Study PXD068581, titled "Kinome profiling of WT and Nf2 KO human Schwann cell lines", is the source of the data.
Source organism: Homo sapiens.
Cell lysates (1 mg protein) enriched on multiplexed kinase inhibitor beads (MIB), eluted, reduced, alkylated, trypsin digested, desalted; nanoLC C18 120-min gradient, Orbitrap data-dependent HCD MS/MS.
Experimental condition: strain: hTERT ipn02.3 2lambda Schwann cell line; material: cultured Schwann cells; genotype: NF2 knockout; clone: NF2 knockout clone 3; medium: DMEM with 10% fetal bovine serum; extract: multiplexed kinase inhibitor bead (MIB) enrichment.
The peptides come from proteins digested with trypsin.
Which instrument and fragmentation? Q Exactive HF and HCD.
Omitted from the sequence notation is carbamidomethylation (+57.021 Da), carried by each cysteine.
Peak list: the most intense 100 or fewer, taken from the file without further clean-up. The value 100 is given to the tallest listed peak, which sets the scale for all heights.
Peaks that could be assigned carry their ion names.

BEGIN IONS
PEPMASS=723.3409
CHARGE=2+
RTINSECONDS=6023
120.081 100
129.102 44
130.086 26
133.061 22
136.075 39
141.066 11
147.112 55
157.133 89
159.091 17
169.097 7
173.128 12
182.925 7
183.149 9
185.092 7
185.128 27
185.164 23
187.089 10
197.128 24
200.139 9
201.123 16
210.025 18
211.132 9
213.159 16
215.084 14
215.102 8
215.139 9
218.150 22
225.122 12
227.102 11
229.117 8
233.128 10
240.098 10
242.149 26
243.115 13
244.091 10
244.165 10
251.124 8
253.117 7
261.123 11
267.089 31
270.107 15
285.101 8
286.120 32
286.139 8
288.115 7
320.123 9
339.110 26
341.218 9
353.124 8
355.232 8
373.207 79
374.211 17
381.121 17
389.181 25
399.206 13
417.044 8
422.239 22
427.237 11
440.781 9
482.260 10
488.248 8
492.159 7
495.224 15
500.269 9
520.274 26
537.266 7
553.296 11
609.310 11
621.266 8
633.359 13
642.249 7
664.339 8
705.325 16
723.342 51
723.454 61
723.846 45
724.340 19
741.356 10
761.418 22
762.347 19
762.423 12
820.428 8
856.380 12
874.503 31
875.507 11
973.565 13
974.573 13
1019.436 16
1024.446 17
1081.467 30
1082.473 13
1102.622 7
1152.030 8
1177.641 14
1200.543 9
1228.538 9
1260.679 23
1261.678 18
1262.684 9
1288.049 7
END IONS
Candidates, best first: unknown
Precursor neutral mass: 1444.667 Da